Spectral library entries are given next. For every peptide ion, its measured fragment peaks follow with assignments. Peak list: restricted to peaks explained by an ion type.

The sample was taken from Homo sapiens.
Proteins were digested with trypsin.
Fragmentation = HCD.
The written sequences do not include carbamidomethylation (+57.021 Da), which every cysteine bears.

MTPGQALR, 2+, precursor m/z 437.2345
641.373 <100> y6
544.321 <26> y5
359.237 <4> y3
233.095 <24> b2
205.101 <37> a2
175.118 <15> y1
Match confidence: 95%

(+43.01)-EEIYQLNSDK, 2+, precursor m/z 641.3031
1109.546 <5> y9
980.499 <10> y8
867.423 <49> y7
850.395 <7> y7-NH3
704.359 <16> y6
687.332 <18> y6-NH3
686.345 <5> y6-H2O
576.299 <32> y5
559.269 <4> y5-NH3
463.214 <28> y4
446.188 <10> y4-NH3
445.203 <4> y4-H2O
415.182 <14> b3
405.213 <9> IYQ internal
387.187 <4> a3
356.193 <4> QLN internal
349.172 <11> y3
331.161 <4> y3-H2O
302.098 <53> b2
292.129 <33> YQ internal
262.140 <8> y2
242.150 <4> QL internal
228.134 <6> LN internal
202.081 <4> NS internal
173.056 <100> b1
147.113 <18> y1
145.061 <26> a1
136.076 <29> Imm-Y
130.086 <8> y1-NH3
129.102 <14> y1-H2O
102.055 <28> Imm-E
101.071 <9> Imm-Q
Match confidence: 99%

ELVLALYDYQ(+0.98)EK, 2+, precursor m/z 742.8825
1143.559 <25> y9
1030.474 <28> y8
959.436 <26> y7
846.353 <32> y6
683.289 <11> y5
568.262 <41> y4
442.160 <9> YDY internal
392.183 <10> LYD internal
342.202 <18> b3
324.192 <14> b3-H2O
279.096 <15> YD internal
276.155 <14> y2
251.102 <8> YD-CO internal
243.134 <97> b2
225.124 <16> b2-H2O
215.139 <100> a2
213.159 <17> LV internal
185.165 <11> LV-CO internal
185.128 <11> LA internal
147.112 <7> y1
136.075 <24> Imm-Y
129.102 <13> y1-H2O
Match confidence: 99%

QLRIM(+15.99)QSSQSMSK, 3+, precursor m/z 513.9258
769.409 <12> b6-NH3
754.345 <32> y7
706.866 <24> y12++ isotope
706.359 <18> y12++
667.311 <32> y6
658.377 <15> b5
649.820 <13> y11++
641.351 <28> b5-NH3
580.279 <13> y5
507.922 <77> prec-H2O+++
494.304 <28> b4-NH3
452.216 <26> y4
381.225 <15> b3-NH3
321.179 <20> b5-NH3++
234.145 <51> y2
219.080 <16> SM internal
216.136 <14> y2-H2O
216.098 <20> QS internal
214.156 <11> a2
191.085 <13> SM-CO internal
147.113 <100> y1
130.087 <52> y1-NH3
129.102 <63> y1-H2O
104.053 <21> Imm-M
101.070 <42> a1
Match confidence: 99%

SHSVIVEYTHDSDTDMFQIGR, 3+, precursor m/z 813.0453
1421.614 <20> y12
1284.560 <27> y11
1169.537 <26> y10
1107.024 <50> y19++
957.427 <25> y16++
843.875 <19> b15++
807.378 <23> prec-NH3+++
751.396 <21> y6
711.313 <12> y12++
411.201 <9> b4
393.188 <13> b4-H2O
312.132 <9> b3
299.174 <5> QIG internal
294.121 <11> b3-H2O
232.141 <11> y2
229.119 <6> VE internal
225.099 <100> b2
213.160 <6> VI internal
201.124 <13> VE-CO internal
197.105 <14> a2
187.109 <5> SV internal
185.166 <8> VI-CO internal
175.120 <21> y1
171.113 <7> IG internal
143.119 <5> IG-CO internal
136.076 <25> Imm-Y
120.082 <13> Imm-F
110.073 <23> Imm-H
Match confidence: 99%

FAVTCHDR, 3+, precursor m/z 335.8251
688.285 <27> y5
671.261 <1> y5-NH3
587.236 <14> y4
570.214 <1> y4-NH3
427.206 <11> y3
410.179 <2> y3-NH3
290.147 <4> y2
262.085 <1> TC internal
253.094 <6> HD internal
219.113 <3> b2
201.124 <3> VT internal
191.118 <12> a2
175.120 <20> y1
173.129 <6> VT-CO internal
171.113 <7> AV internal
158.093 <2> y1-NH3
143.118 <21> AV-CO internal
133.044 <3> Imm-C(cam)
120.081 <100> Imm-F
112.088 <3> Imm-R-NH3
110.072 <12> Imm-H
Match confidence: 99%